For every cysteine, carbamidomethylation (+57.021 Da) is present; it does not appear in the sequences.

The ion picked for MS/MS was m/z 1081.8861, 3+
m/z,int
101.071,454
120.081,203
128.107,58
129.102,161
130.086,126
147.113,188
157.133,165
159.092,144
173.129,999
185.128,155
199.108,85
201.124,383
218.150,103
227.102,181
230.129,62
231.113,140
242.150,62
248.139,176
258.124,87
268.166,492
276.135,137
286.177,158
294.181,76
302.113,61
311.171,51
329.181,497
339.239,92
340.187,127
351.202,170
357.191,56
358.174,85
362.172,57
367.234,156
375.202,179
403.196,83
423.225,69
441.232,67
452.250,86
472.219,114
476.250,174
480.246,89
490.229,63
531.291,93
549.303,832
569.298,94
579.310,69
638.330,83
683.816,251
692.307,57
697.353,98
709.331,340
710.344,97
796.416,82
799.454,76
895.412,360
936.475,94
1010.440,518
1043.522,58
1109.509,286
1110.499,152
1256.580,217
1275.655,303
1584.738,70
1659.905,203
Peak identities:
* 147.113 = y1
* 294.181 = y2
* 351.202 = y3
* 452.250 = y4
* 549.303 = y5
* 709.331 = y6
* 895.412 = y7
* 1010.440 = y8
* 1109.509 = y9
* 1256.580 = y10
* 129.102 = y1-H2O
* 130.086 = y1-NH3
* 531.291 = y5-H2O
* 692.307 = y6-NH3
* 683.816 = y11-H2O++
* 268.166 = b5-H2O++
* 362.172 = int. FVD
* 375.202 = int. VQF
* 403.196 = int. PTGF
* 490.229 = int. QFVD
* 101.071 = imm Q
* 120.081 = imm F
* 159.092 = imm W
Leading candidate: VPKEVNAAIAATKSRHSVQFVDWCPTGFK - 0.90
Chemical formula: C146H227N41O41S; Precursor error: -9.1 ppm; Intensity explained: 47%; Bond coverage: 10 of 28; Protein: Tubulin alpha chain-like 3 (TUBAL3, A6NHL2); Protein's organism: Homo sapiens; Measured neutral mass: 3242.636 Da

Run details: Sample origin: Homo sapiens. Conditions of this sample: strain: HUVEC (primary human umbilical vein endothelial cells); material: endothelial cells; extract: cytoplasmic protein fraction; treatment: untreated control; method: Q Exactive, data-dependent acquisition, label-free. Fragmentation type: HCD.